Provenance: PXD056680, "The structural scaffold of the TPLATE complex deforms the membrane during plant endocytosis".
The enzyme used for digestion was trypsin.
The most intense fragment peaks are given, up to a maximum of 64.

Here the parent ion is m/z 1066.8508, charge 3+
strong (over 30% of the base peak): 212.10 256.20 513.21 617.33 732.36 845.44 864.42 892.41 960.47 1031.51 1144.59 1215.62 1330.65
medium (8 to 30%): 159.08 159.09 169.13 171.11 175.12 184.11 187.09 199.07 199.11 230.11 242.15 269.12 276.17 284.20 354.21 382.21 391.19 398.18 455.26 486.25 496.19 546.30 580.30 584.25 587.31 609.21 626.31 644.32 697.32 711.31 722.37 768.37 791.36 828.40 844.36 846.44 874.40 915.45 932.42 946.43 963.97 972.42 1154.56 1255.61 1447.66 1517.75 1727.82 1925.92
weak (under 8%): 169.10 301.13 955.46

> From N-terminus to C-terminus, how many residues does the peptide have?
Length: 32 residues.

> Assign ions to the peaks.
y11 = 1031.51; y7 = 617.33; y10 = 960.47; y9 = 845.44; y8 = 732.36; y13 = 1215.62; internal PN = 212.10; y12 = 1144.59; y14 = 1330.65; a2 = 256.20; b8 = 892.41; internal PNWD = 513.21; y17++ = 864.42; b7 = 791.36; y6 = 546.30; y17 = 1727.82; y19 = 1925.92; y1 = 175.12; internal PGGGI = 382.21; b8-H2O = 874.40; b2 = 284.20; internal PGGG = 269.12; internal PNWDA = 584.25; b6 = 644.32; b4 = 486.25; y2 = 276.17; internal TP = 199.11; b6-H2O = 626.31; imm(W) = 159.09; internal PNWDAL = 697.32; internal PNW = 398.18; internal PN-CO = 184.11; b8-CH4SO = 828.40; b1 = 171.11; internal TG = 159.08; internal NW = 301.13

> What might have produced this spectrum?
1) [Carbamidomethyl]-ILSDTGM[Oxidation]TPGGGIPTPNWDALADIDAGGGVTR - fairly confident

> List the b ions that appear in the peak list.
b1, b2, b4, b6, b7 and b8.

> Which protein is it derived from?
SH3 domain-containing protein (TASH3, F4IL68), residues 171 to 202; the same sequence is also encoded elsewhere (other genes: 5).